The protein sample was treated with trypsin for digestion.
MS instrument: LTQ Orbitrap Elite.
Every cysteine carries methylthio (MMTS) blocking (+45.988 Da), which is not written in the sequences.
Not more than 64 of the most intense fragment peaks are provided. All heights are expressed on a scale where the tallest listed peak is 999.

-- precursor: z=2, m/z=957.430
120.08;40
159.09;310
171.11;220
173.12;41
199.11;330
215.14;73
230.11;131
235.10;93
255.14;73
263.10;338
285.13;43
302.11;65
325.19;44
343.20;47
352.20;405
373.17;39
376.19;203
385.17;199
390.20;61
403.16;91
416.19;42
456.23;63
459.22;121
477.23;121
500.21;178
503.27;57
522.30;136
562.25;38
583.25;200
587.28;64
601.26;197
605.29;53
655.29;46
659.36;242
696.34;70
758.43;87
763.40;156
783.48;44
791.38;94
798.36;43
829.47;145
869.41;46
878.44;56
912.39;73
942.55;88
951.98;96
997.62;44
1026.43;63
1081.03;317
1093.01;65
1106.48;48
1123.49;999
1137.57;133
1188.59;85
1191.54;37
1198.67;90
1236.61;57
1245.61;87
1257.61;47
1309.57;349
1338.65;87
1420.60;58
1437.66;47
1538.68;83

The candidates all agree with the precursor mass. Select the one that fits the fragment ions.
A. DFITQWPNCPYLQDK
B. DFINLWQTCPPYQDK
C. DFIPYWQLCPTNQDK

Candidate A, DFITQWPNCPYLQDK. Matched b and y fragment ions: 14 for A, 4 for B and 6 for C.

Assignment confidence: 0.99
Matched peaks: 120.08 immonium F; 159.09 immonium W; 215.14 int IT; 235.10 a2; 263.10 b2; 325.19 int ITQ-H2O; 343.20 int ITQ; 373.17 y3-NH3; 376.19 b3; 390.20 y3; 416.19 int TQW; 459.22 b4-H2O; 477.23 b4; 562.25 y9 2+; 587.28 b5-H2O; 605.29 b5; 655.29 y10 2+; 763.40 y6; 791.38 b6; 912.39 y7; 1026.43 y8; 1123.49 y9; 1309.57 y10; 1420.60 y11-NH3; 1538.68 y12